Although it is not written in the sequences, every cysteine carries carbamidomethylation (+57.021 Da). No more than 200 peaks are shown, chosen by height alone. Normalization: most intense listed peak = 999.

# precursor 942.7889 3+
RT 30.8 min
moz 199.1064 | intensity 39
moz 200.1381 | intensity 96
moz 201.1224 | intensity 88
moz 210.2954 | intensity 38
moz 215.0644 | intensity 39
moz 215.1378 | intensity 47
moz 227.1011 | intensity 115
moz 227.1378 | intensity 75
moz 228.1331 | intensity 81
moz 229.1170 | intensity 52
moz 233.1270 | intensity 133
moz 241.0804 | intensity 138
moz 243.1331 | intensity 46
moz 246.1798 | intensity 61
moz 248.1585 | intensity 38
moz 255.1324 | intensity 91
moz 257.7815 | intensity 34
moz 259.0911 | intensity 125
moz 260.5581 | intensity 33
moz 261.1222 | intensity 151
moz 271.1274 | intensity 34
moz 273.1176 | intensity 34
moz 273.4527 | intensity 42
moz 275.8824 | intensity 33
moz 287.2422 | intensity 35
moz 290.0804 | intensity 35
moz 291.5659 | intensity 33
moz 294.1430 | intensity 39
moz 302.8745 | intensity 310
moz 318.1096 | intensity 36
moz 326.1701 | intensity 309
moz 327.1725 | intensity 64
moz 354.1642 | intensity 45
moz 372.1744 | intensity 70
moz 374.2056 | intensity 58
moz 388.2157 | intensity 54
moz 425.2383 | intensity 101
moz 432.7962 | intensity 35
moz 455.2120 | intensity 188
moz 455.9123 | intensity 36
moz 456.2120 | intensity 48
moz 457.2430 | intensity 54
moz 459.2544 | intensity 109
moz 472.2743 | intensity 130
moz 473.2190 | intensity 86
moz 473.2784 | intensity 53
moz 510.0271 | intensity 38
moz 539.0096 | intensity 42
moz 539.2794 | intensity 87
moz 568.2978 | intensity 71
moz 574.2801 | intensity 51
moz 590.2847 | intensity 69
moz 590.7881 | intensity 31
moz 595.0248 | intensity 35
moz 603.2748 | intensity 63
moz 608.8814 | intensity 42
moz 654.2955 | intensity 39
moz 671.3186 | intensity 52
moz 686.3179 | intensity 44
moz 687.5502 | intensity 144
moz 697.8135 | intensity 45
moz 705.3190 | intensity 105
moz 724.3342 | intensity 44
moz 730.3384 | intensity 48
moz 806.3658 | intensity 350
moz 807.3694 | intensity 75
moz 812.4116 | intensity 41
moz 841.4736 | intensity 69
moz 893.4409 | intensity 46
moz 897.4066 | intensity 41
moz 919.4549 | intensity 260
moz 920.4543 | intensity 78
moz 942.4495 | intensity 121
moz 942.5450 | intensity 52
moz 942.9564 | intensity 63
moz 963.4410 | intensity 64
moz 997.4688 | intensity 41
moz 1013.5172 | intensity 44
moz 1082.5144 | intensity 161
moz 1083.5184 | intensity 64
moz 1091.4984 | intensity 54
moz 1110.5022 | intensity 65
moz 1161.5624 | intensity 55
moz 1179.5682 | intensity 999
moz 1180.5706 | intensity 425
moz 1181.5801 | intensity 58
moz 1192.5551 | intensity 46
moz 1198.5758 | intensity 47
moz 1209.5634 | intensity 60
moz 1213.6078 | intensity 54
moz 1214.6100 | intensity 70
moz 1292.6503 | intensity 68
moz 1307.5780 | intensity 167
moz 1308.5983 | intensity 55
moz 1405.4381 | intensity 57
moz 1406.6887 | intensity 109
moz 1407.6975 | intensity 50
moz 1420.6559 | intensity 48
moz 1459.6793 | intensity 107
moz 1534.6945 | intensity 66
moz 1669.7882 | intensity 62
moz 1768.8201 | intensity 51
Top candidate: no peptide assigned
Measured neutral mass: 2825.345 Da

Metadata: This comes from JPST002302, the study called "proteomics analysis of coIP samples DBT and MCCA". The sample was taken from Mus musculus. Conditions of this sample: genotype: wild type; treatment: anti-DBT antibody pull-down. enzyme=trypsin. The mass spectrometer used was Q Exactive, with HCD as the fragmentation method.